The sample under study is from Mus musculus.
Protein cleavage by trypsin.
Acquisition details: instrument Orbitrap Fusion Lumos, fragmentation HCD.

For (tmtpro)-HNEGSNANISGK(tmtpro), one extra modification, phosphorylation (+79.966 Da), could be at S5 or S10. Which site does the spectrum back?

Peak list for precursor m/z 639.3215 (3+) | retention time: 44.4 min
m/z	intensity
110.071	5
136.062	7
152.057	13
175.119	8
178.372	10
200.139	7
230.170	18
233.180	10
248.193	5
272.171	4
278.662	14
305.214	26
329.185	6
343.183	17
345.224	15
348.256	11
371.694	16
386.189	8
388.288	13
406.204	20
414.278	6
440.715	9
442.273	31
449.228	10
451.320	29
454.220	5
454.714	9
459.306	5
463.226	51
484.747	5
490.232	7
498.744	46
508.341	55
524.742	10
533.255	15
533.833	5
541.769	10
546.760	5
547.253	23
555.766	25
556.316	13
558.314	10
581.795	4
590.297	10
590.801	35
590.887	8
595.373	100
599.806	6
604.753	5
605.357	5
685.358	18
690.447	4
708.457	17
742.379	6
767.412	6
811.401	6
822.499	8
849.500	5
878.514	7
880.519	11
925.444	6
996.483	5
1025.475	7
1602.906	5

Answer: S5 ((tmtpro)-HNEGS(ph)NANISGK(tmtpro)). Ion evidence (y3 at 595.373, y4 at 708.457 and y5 at 822.499) fits S5, not S10.

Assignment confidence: 0.99
Explained peaks: 110.071 (H immonium), 278.662 (b2^2), 305.214 (cleaved tag), 343.183 (b3^2), 371.694 (b4^2), 406.204 (b5-H3PO4^2), 414.278 (a1), 442.273 (b1), 451.320 (y1), 454.220 (y10^3), 463.226 (b6-H3PO4^2), 498.744 (b7-H3PO4^2), 508.341 (y2), 555.766 (b8-H3PO4^2), 556.316 (b2), 595.373 (y3), 604.753 (b8^2), 685.358 (b3), 690.447 (y4-H2O), 708.457 (y4), 742.379 (b4), 811.401 (b5-H3PO4), 822.499 (y5), 925.444 (b6-H3PO4), 996.483 (b7-H3PO4)